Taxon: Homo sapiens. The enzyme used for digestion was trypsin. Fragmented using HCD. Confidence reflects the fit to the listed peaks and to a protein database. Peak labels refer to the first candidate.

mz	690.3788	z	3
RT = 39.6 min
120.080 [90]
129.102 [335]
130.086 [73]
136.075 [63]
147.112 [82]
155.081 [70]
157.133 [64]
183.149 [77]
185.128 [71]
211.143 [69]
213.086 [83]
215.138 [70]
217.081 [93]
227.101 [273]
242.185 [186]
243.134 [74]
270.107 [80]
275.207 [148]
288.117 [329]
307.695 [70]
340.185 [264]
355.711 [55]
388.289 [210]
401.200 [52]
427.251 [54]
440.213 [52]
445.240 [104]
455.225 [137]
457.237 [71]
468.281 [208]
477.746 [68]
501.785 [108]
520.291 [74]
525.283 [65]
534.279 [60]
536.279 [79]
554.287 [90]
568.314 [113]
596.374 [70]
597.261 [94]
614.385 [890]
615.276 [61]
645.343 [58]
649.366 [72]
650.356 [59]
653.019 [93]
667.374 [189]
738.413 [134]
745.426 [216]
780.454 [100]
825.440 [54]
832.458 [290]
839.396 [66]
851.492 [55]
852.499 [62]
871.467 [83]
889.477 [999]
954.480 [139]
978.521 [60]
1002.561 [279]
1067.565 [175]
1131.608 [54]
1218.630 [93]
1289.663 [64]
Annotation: 147.112 [y1] | 275.207 [y2] | 388.289 [y3] | 614.385 [y5] | 307.695 [y5^2] | 745.426 [y6] | 832.458 [y7] | 889.477 [y8] | 445.240 [y8^2] | 1002.561 [y9] | 501.785 [y9^2] | 1131.608 [y10] | 1218.630 [y11] | 1289.663 [y12] | 645.343 [y12^2] | 978.521 [y18^2] | 211.143 [b2] | 440.213 [b4] | 568.314 [b5] | 667.374 [b6] | 780.454 [b7] | 851.492 [b8] | 1067.565 [b10] | 129.102 [y1-18] | 130.086 [y1-17] | 596.374 [y5-18] | 871.467 [y8-18] | 649.366 [b6-18] | 650.356 [b6-17] | 525.283 [b10-18^2] | 183.149 [a2] | 157.133 [IA-28 internal] | 185.128 [IA internal] | 213.086 [PD internal] | 215.138 [EL-28 internal] | 217.081 [SE internal] | 227.101 [PE internal] | 242.185 [LK internal] | 243.134 [EL internal] | 270.107 [ASE-18 internal] | 288.117 [ASE internal] | 340.185 [PEL internal] | 401.200 [IASE internal] | 455.225 [PDNK internal] | 457.237 [DNKV internal] | 468.281 [PELK internal] | 554.287 [PDNKV internal]
Leading candidate: LPDNKVIASELGSMPELKK 99%
Modified residues: none
Chemical formula: C91H157N23O29S
Calculated monoisotopic mass: 2068.1238 Da
Mass error: -4.5 ppm
Cleavages seen: 16 of 18
Organism: Homo sapiens
Observed mass: 2068.115 Da